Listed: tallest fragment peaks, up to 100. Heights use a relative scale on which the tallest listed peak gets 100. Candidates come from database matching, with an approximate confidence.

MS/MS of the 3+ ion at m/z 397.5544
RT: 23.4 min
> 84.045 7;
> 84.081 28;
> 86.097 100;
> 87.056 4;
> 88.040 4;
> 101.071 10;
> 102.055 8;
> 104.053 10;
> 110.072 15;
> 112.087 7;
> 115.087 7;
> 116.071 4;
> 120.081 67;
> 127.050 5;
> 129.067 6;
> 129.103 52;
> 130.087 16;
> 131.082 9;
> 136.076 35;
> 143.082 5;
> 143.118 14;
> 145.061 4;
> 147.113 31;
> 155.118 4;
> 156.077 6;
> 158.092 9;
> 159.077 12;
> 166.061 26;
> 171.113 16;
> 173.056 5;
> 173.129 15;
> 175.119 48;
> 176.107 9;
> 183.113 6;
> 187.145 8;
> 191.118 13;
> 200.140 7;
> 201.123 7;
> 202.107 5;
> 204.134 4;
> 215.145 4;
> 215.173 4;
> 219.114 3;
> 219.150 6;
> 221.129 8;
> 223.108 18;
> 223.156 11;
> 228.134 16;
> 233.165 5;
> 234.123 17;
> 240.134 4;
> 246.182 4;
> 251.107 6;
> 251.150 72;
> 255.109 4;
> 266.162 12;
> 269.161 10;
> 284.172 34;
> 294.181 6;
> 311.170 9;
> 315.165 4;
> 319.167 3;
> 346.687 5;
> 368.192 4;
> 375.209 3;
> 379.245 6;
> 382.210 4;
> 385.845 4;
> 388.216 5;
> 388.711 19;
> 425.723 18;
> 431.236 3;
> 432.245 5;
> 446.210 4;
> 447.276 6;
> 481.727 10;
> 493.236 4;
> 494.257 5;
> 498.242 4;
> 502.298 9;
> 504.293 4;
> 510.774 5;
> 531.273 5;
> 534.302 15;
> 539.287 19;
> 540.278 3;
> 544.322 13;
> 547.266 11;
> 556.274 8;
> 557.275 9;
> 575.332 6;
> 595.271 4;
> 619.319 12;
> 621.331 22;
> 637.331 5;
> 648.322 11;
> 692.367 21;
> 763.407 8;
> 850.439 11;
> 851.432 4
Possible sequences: {"LGGLSAASSSGRK": 0.99}
Modifications: none | Monoisotopic mass: 1189.6415 Da | Error: -0.1 ppm | Bonds covered: 9 of 12 | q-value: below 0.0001 | Species: Ectocarpus siliculosus
Marked peaks: 84.081 [imm. K-NH3] | 86.097 [imm. L/I] | 112.087 [imm. R-NH3] | 129.103 [y1-H2O] | 130.087 [y1-NH3] | 143.118 [a2] | 147.113 [y1] | 171.113 [b2] | 200.140 [a3] | 228.134 [b3] | 311.170 [y6^2] | 315.165 [int GGLS] | 346.687 [y7^2] | 382.210 [y8^2] | 425.723 [y9^2] | 510.774 [y11^2] | 534.302 [y5] | 539.287 [y12^2] | 621.331 [y6] | 692.367 [y7] | 763.407 [y8] | 850.439 [y9]

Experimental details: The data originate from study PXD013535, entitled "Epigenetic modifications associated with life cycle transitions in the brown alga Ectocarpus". Origin (species): Ectocarpus siliculosus. Sample conditions: strain: Ec32; material: histones from isolated nuclei; extract: acid-extracted histones, SDS-PAGE gel band, protease digest. Protein cleavage by trypsin. Instrument used: Q Exactive HF-X. Fragmentation used: HCD.